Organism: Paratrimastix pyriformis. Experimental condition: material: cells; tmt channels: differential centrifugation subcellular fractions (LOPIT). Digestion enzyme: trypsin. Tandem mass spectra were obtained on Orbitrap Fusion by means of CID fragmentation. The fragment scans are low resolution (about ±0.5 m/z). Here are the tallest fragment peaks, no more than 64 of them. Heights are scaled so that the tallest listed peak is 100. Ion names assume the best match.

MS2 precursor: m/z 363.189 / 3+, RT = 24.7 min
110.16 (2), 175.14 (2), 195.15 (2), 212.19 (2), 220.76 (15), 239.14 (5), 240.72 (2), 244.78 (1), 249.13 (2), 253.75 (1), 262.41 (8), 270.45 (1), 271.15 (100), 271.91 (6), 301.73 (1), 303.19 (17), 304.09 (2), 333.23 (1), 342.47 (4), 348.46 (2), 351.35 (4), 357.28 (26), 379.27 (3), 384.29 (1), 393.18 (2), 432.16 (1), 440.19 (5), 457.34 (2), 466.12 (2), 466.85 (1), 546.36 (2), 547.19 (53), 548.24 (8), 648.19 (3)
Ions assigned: {"y1": 175.14, "y2": 303.19, "y3": 440.19, "y3^2": 220.76, "y4^2": 271.15, "b3": 547.19, "b4": 648.19, "b5^2": 393.18, "parent-H2O^3": 357.28, "b3 isotope": 548.24}
Assignment: (tmt)-MADTHQR
Conf.: high, 99%
Modifications: a TMT 6/10/11-plex tag on the N-terminus
Formula: C41[13C]4H75N14[15N]O14S
Theoretical neutral mass: 1086.5443 Da
Share of listed intensity explained: 80%
From protein: Pyruvate:ferredoxin oxidoreductase (PAPYR_12211, A0ABQ8U3W5)
Protein positions: 1480-1486